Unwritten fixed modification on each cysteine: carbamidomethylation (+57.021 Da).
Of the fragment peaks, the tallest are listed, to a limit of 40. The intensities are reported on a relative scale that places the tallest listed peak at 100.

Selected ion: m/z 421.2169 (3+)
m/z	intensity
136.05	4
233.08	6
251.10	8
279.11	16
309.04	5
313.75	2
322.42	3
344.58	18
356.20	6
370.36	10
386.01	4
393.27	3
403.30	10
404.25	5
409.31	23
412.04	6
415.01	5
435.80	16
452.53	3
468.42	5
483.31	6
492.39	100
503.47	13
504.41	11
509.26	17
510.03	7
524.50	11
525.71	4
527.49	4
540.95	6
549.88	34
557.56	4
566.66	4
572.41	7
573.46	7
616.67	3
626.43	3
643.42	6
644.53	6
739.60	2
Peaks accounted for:
- 626.43: y5
- 313.75: y5 2+
- 739.60: y6
- 370.36: y6 2+
- 435.80: y7 2+
- 492.39: y8 2+
- 549.88: y9 2+
- 279.11: b2
- 509.26: y4-H2O
- 251.10: a2
Ranking:
  YDLMLVHTNR (0.99)
Theoretical neutral mass: 1260.6285 Da
Precursor error: +0.3 ppm
From protein: Uncharacterized protein (NWMN_0798, A0A0H3KFA8)
Location: 27-36
Taxon: Staphylococcus aureus
Order taken from the database: V6-R10

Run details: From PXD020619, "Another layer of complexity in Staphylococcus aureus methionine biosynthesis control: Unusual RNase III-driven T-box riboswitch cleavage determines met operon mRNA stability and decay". Origin (species): Staphylococcus aureus subsp. aureus str. Newman. Digested with trypsin. Note that fragmentation was by CID. Fragment tolerance: 0.5 m/z.